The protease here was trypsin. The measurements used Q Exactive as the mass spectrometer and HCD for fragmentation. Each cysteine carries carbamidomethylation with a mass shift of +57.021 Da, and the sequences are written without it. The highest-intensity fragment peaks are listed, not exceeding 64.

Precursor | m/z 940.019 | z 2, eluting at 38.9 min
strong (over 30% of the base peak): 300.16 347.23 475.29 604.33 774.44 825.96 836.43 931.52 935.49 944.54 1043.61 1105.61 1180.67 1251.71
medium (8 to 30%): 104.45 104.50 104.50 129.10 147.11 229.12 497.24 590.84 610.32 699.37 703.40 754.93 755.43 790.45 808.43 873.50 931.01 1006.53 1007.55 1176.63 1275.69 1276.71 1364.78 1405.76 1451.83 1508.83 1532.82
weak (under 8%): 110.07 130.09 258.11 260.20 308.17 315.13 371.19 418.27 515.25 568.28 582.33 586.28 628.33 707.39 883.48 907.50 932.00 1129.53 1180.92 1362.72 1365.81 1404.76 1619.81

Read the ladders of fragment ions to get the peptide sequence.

Given a precursor m/z of 940.019 and a charge of 2+, the neutral mass equals 1878.023 Da.

Here is the y series, read from the C-terminus and starting from water plus a proton (19.018):
y1 147.11: +128.09 = K
y2 260.20: +113.09 = L/I
y3 347.23: +87.03 = S
y4 418.27: +71.04 = A
y5 475.29: +57.02 = G
y6 604.33: +129.04 = E
y7 703.40: +99.07 = V
y8 774.44: +71.04 = A
y9 873.50: +99.06 = V
y10 944.54: +71.04 = A
y11 1043.61: +99.07 = V
y12 1180.67: +137.06 = H
y13 1251.71: +71.04 = A
y14 1364.78: +113.07 = L/I
y16 1508.83: +144.05 = tentatively G + S, order unknown
Whole peptide (MH+) minus the last y ion: 370.20 = an unread stretch

b ladder (N-terminus first), start = proton (1.007):
b2 229.12: +228.11 = tentatively D + L/I, or E + V, or M + P, order unknown
b3 300.16: +71.04 = A
b4 371.19: +71.03 = A
b6 515.25: +144.06 = tentatively G + S, order unknown
b7 628.33: +113.08 = L/I
b8 699.37: +71.04 = A
b9 836.43: +137.06 = H
b10 935.49: +99.06 = V
b11 1006.53: +71.04 = A
b12 1105.61: +99.08 = V
b13 1176.63: +71.02 = A
b14 1275.69: +99.06 = V

Partial sequence: <228.11>AA<144.06>LAHVAVAVEGASLK. L = Leu or Ile.

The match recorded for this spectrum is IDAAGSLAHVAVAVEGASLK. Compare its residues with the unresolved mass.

228.11 Da is ID, whose residues add up to 228.111.
144.06 Da is GS, whose residues add up to 144.053.
The peptide's calculated mass is 1878.021 Da.

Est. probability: 0.99
Ion assignments:
  147.11 y1
  260.20 y2
  347.23 y3
  418.27 y4
  475.29 y5
  604.33 y6
  703.40 y7
  774.44 y8
  873.50 y9
  944.54 y10
  1043.61 y11
  1180.67 y12
  590.84 y12++
  1251.71 y13
  1364.78 y14
  1451.83 y15
  1508.83 y16
  754.93 y16++
  790.45 y17++
  825.96 y18++
  883.48 y19++
  229.12 b2
  300.16 b3
  371.19 b4
  515.25 b6
  628.33 b7
  699.37 b8
  836.43 b9
  935.49 b10
  1006.53 b11
  1105.61 b12
  1176.63 b13
  1275.69 b14
  1404.76 b15
  1532.82 b17
  129.10 y1-H2O
  130.09 y1-NH3
  582.33 y12-NH3++
  497.24 b6-H2O
  610.32 b7-H2O
  808.43 a9
  907.50 a10
  931.01 precursor-H2O++
  931.52 precursor-NH3++
  258.11 int. DAA
  308.17 int. AHV
  110.07 imm. H
  755.43 y16++ isotope
  1276.71 b14 isotope